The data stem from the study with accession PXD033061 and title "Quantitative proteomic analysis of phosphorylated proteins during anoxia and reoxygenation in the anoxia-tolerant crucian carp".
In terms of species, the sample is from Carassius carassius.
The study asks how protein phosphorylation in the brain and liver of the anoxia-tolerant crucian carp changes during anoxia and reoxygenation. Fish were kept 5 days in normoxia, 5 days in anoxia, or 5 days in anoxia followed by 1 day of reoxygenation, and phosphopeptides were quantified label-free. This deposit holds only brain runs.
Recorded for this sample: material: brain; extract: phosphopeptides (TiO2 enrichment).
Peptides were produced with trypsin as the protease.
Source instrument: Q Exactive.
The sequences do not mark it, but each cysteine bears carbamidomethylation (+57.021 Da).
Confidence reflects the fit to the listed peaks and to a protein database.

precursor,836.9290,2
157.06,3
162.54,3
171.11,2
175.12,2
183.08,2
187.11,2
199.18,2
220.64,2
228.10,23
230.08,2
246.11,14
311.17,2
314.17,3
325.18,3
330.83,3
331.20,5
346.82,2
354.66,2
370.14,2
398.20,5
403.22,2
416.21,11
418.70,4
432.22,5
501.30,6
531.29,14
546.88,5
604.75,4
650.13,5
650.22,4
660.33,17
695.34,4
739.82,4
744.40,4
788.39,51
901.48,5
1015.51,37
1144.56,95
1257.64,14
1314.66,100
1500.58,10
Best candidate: SSAIGIENIQEVQER
Reliability: 0.99
Elemental formula: C69H117N21O27 | Error: +0.4 ppm | Backbone bonds with an ion: 10 of 14 | Residues whose order the peaks leave open: S1-A3, N8-I9, Q13-E14
Marked peaks: 157.06 (b2-H2O), 171.11 (internal IG), 175.12 (y1), 228.10 (b3-H2O), 246.11 (b3), 398.20 (b5-H2O), 416.21 (b5), 432.22 (y3), 531.29 (y4), 660.33 (y5), 788.39 (y6), 1015.51 (y8), 1144.56 (y9), 1257.64 (y10), 1314.66 (y11)